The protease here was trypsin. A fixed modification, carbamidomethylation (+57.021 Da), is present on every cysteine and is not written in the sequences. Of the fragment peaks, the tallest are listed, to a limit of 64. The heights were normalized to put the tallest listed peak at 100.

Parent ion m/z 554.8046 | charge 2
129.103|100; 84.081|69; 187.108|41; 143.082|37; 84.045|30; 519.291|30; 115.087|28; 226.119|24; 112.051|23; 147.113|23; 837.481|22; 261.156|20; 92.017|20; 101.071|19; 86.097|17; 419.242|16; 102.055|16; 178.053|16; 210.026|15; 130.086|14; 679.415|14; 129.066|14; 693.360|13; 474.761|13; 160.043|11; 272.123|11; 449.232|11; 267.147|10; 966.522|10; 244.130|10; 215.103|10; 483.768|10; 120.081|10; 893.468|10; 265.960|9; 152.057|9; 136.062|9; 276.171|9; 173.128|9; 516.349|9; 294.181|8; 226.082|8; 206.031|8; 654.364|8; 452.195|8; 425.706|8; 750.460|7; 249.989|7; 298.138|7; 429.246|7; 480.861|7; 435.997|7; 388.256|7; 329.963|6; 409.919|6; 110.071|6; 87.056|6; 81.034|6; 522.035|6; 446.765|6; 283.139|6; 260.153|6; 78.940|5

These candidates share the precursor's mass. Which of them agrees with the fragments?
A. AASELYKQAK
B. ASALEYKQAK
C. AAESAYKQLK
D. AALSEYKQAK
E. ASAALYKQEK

Choose C, AAESAYKQLK.

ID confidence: secure
Labelled peaks: {"147.113": "y1", "388.256": "y3", "516.349": "y4", "679.415": "y5", "750.460": "y6", "837.481": "y7", "419.242": "y7^2", "966.522": "y8", "483.768": "y8^2", "519.291": "y9^2", "143.082": "b2", "272.123": "b3", "129.103": "y1-H2O", "130.086": "y1-NH3", "474.761": "y8-H2O^2", "115.087": "a2", "244.130": "a3", "84.045": "imm E-H2O", "84.081": "imm K-NH3", "86.097": "imm L/I", "101.071": "imm Q", "102.055": "imm E"}